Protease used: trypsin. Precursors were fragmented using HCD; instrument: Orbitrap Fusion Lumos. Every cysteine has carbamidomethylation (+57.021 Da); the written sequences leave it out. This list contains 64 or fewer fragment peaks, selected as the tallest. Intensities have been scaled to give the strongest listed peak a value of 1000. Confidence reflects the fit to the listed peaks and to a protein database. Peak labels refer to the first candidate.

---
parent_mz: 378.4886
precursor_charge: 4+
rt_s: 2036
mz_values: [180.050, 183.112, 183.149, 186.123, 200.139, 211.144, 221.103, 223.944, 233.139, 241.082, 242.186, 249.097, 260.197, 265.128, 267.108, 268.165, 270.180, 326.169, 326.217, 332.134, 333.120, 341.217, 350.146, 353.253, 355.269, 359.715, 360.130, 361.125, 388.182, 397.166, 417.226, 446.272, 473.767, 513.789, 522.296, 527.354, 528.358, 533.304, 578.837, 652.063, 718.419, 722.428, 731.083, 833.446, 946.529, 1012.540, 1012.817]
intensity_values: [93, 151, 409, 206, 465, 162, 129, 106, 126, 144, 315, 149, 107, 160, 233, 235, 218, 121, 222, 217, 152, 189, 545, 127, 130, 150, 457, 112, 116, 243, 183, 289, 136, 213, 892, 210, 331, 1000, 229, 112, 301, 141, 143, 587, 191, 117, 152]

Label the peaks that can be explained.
[(186.123, "y3-H2O²⁺"), (326.169, "internal-PLD"), (355.269, "b3"), (359.715, "y7²⁺"), (388.182, "internal-DGKS"), (417.226, "y8²⁺"), (446.272, "y4"), (473.767, "y9²⁺"), (522.296, "y10²⁺"), (533.304, "y5"), (578.837, "y11²⁺"), (718.419, "y7"), (833.446, "y8"), (946.529, "y9")]

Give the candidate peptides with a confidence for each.
ILKLPLDGKSGTLR
Reliability: secure, 99%

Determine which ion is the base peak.
It is y5 at m/z 533.304: the last 5 residues (SGTLR), charge 1+.

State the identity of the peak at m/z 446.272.
m/z 446.272 is identified as y4, representing the last 4 residues (GTLR), charge 1+.

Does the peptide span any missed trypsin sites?
2 (after K3 and K9).

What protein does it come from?
Putative lipid-binding protein (CTHT_0056130, G0SC68, Chaetomium thermophilum), residues 1192 to 1205.